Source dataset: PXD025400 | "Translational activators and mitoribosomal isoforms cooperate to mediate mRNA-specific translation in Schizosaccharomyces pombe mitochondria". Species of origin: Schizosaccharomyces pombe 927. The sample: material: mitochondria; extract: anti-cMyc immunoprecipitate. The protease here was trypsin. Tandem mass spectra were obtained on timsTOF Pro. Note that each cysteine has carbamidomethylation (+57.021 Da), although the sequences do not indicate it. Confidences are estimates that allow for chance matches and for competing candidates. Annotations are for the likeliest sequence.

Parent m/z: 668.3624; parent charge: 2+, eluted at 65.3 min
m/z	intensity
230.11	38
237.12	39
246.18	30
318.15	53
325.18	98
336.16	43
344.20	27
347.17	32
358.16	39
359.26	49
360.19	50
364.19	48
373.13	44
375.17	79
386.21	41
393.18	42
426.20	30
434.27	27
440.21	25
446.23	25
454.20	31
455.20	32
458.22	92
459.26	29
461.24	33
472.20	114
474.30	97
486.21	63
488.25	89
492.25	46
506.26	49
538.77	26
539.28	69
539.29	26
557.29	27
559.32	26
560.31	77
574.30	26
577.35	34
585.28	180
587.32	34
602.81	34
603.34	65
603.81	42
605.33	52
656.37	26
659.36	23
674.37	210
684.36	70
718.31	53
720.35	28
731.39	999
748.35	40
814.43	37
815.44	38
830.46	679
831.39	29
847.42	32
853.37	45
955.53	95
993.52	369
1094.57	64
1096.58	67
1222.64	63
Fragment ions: 246.18 [y2], 359.26 [y3], 474.30 [y4], 603.34 [y5], 674.37 [y6], 731.39 [y7], 830.46 [y8], 993.52 [y9], 1094.57 [y10], 1222.64 [y12], 506.26 [b5], 605.33 [b6], 656.37 [y6-H2O], 539.28 [y10-NH3 2+], 574.30 [y11-H2O 2+], 602.81 [y12-H2O 2+], 325.18 [b4-H2O], 488.25 [b5-H2O], 587.32 [b6-H2O], 659.36 [p-H2O 2+], 230.11 [int GAT], 318.15 [int ATY-H2O], 336.16 [int ATY], 358.16 [int EDL], 364.19 [int TYV], 373.13 [int GAED], 393.18 [int GATY]
Candidates:
1. LGATYVGAEDLVK [99%]
Modifications: none; Elemental formula: C60H98N14O20; Error: +1.5 ppm; Cleavages seen: 10 of 12; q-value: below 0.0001; Observed mass: 1334.710 Da